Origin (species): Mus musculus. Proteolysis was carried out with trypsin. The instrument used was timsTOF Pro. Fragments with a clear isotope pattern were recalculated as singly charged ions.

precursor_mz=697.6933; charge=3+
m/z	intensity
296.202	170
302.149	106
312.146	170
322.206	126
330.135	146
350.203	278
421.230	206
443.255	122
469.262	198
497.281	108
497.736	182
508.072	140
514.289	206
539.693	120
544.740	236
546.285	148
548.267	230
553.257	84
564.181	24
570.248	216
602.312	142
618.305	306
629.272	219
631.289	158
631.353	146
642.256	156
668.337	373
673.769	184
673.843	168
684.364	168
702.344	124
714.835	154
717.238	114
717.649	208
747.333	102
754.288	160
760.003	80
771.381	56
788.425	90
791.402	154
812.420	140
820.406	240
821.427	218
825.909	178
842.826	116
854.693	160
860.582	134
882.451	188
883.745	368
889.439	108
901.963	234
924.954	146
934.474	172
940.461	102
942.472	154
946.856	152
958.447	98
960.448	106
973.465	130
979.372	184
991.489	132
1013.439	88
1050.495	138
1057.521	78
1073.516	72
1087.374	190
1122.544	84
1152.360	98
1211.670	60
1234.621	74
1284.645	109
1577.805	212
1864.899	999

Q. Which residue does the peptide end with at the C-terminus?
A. Arginine, symbol R.

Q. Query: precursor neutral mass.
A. 2090.058 Da, calculated as (m/z − 1.00728) × 3.

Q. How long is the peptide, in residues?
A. The peptide has 18 residues.

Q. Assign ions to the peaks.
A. y4 = 546.29; y6 +HH = 820.41; y8 +TE = 1050.50; y10 +LA = 1234.62; y11^2+ +T = 668.34; y13 +LE = 1577.81; y15^2+ +EA = 889.44; y16 +S = 1864.90; b4 = 443.26; b5 +A = 514.29; b3-H2O = 296.20

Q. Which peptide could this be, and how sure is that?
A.
* ILSEALETLATEHHELER [0.99]

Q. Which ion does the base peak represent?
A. mz=1864.899; ion=y16; description=the last 16 residues (SEALETLATEHHELER), charge 1+

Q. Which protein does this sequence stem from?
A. Oxysterol-binding protein-related protein 1 (Osbpl1a, Q91XL9), residues 442 to 459.